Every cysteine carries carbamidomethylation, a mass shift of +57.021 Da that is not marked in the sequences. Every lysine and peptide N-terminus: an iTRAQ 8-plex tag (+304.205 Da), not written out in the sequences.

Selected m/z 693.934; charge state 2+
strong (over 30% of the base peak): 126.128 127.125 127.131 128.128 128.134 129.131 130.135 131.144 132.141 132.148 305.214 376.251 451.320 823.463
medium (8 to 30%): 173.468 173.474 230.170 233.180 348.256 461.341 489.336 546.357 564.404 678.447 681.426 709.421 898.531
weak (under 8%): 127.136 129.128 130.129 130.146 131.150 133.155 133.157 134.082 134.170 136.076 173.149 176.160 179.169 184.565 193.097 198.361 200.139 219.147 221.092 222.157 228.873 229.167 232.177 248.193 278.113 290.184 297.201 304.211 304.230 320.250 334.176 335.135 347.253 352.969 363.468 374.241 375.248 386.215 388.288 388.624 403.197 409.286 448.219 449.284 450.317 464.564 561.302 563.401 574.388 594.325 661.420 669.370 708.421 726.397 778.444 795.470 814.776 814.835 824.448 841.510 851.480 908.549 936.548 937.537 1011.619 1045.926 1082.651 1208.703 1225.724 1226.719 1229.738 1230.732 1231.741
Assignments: 451.320: y1 +K; 564.404: y2 +I; 678.447: y3 +N; 841.510: y4 +Y; 898.531: y5 +G; 1011.619: y6 +I; 376.251: b1 +A; 489.336: b2 +I; 546.357: b3 +G; 709.421: b4 +Y; 823.463: b5 +N; 936.548: b6 +I; 661.420: y3-NH3; 348.256: a1; 461.341: a2; 681.426: a4; 795.470: a5; 908.549: a6; 334.176: internal IGY; 335.135: internal GYN; 448.219: internal IGYN; 136.076: immonium Y; 305.214: cleaved tag; 937.537: b6+i
Possible identities:
  AIGYNIK [0.99]
PTMs: only the fixed ones; Formula: C50[13C]14H107N15[15N]2O16; Backbone bonds with an ion: 6 of 6; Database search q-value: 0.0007; Order taken from the database: none

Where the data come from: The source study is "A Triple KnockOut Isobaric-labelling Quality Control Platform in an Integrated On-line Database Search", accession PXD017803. Biological source: Saccharomyces cerevisiae. Peptides were generated by digestion with trypsin. Fragmentation by HCD.